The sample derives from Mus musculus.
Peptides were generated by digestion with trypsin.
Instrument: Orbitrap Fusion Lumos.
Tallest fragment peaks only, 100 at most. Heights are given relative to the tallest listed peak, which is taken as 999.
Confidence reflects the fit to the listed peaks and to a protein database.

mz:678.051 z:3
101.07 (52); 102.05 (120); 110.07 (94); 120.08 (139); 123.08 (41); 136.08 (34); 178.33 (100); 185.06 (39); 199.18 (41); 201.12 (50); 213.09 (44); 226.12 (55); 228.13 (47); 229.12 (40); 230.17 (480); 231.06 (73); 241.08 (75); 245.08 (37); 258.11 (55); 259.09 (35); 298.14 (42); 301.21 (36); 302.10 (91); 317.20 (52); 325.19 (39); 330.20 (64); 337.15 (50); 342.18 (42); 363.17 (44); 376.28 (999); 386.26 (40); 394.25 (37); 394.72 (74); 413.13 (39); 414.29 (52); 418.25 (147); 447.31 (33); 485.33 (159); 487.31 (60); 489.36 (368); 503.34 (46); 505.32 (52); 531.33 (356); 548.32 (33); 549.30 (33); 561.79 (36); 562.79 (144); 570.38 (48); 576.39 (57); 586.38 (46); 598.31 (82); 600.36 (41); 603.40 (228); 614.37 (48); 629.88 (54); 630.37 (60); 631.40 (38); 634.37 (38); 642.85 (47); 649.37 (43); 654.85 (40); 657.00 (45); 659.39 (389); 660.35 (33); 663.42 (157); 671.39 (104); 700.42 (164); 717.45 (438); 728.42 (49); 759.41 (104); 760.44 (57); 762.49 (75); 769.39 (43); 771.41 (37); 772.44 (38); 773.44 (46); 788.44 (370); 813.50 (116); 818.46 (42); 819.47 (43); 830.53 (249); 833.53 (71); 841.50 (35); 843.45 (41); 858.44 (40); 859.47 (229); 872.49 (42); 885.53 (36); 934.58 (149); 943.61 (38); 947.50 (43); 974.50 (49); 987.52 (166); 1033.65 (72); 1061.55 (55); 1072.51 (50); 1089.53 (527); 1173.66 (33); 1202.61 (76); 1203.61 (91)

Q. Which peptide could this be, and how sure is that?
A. [+229.1629]-STLQEAN[+0.9840]DILNNLK[+229.1629] - confident

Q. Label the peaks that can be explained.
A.
101.07,imm(Q)
102.05,imm(E)
201.12,int(DI-CO)
228.13,int(LN)
229.12,int(DI)
230.17,cleaved tag
231.06,int(N[+0.9840]D)
258.11,int(QE)
302.10,int(AN[+0.9840]D)
317.20,b1
342.18,int(LNN)
376.28,y1
418.25,b2
489.36,y2
503.34,a3
531.33,b3
586.38,y3-NH3
603.40,y3
631.40,a4
659.39,b4
700.42,y4-NH3
717.45,y4
760.44,a5
771.41,b5-NH3
788.44,b5
813.50,y5-NH3
830.53,y5
859.47,b6
943.61,y6
974.50,b7
1089.53,b8
1173.66,y8
1202.61,b9
1203.61,b9 iso1

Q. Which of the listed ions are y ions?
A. y1, y2, y3, y4, y5, y6 and y8.

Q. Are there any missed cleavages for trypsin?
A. Count: 0.